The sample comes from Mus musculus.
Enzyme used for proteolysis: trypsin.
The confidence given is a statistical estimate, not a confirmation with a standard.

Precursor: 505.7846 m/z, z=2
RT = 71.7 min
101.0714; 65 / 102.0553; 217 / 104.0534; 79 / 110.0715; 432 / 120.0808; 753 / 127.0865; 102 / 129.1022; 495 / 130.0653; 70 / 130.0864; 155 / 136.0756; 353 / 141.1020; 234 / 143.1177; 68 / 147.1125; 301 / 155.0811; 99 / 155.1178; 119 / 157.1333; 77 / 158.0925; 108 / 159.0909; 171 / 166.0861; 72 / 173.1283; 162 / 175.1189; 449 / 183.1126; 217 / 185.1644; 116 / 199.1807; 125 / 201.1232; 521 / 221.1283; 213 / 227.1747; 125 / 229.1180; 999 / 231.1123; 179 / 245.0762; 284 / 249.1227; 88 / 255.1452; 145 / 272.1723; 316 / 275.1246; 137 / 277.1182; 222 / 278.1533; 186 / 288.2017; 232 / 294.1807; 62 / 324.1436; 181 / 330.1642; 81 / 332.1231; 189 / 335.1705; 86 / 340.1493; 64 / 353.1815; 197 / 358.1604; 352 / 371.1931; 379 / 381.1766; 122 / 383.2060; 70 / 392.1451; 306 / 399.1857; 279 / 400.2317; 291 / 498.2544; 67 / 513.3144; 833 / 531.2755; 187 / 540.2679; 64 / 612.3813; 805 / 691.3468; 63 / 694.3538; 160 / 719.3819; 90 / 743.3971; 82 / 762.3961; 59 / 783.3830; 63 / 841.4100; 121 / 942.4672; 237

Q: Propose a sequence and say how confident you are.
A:
- [-17.0265]-QSSIVIQPR: confident, 99%

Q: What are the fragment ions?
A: 101.0714 = Q immonium, 158.0925 = y1-NH3, 175.1189 = y1, 255.1452 = y2-NH3, 272.1723 = y2, 371.1931 = a4, 381.1766 = b4-H2O, 383.2060 = y3-NH3, 399.1857 = b4, 400.2317 = y3, 498.2544 = b5, 513.3144 = y4, 612.3813 = y5

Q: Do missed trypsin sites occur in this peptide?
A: Zero missed sites.